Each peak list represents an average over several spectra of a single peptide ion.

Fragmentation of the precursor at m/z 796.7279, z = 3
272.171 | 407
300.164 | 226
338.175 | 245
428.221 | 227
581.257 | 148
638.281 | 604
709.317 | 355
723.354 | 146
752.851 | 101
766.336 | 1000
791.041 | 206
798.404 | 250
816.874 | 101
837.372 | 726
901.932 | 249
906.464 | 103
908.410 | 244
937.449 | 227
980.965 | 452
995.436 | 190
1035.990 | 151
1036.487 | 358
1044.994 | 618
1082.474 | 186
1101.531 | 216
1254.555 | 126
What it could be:
- WLQSAGLQHLATSSAAGAGGADYR - 0.99
Mods: none | Share of listed intensity explained: 94% | Bond coverage: 17 of 23
Marked peaks:
272.171 | 407 <a2>
300.164 | 226 <b2>
338.175 | 245 <y2>
428.221 | 227 <b3>
581.257 | 148 <y5>
638.281 | 604 <y6>
709.317 | 355 <y7>
723.354 | 146 <?>
752.851 | 101 <y16^2+>
766.336 | 1000 <y8>
791.041 | 206 <p-17^3+>
798.404 | 250 <?>
816.874 | 101 <y17^2+>
837.372 | 726 <y9>
901.932 | 249 <y19^2+>
906.464 | 103 <?>
908.410 | 244 <y10>
937.449 | 227 <y20^2+>
980.965 | 452 <y21^2+>
995.436 | 190 <y11>
1035.990 | 151 <y22-18^2+>
1036.487 | 358 <y22-17^2+>
1044.994 | 618 <y22^2+>
1082.474 | 186 <y12>
1101.531 | 216 <y23^2+>
1254.555 | 126 <y14>

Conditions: Sample source (organism): Zea mays. MS2 fragmentation method: CID.